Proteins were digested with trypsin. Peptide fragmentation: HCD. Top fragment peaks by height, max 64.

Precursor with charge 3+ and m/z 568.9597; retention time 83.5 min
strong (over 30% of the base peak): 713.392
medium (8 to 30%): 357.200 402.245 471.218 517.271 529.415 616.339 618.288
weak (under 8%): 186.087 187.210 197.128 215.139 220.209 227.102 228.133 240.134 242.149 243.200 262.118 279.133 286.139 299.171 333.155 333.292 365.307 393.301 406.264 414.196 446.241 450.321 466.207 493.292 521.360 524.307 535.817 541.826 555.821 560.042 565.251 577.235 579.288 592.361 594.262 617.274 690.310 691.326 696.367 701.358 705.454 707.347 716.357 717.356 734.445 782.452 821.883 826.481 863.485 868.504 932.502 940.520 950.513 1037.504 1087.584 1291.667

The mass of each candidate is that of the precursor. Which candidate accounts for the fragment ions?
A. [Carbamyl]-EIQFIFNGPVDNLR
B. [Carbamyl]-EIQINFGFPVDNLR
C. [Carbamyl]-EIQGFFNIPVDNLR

C

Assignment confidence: 0.99
Identified fragments:
- 186.087: internal QG
- 197.128: internal PV
- 228.133: internal NI
- 242.149: internal IQ
- 262.118: internal FN
- 286.139: b2
- 299.171: internal IQG
- 333.155: internal QGF
- 357.200: y6^2
- 402.245: y3
- 414.196: b3
- 446.241: internal IQGF
- 466.207: internal GFFN
- 471.218: b4
- 517.271: y4
- 616.339: y5
- 618.288: b5
- 696.367: y6-NH3
- 701.358: y12-H2O^2
- 713.392: y6
- 826.481: y7
- 940.520: y8
- 1087.584: y9
- 1291.667: y11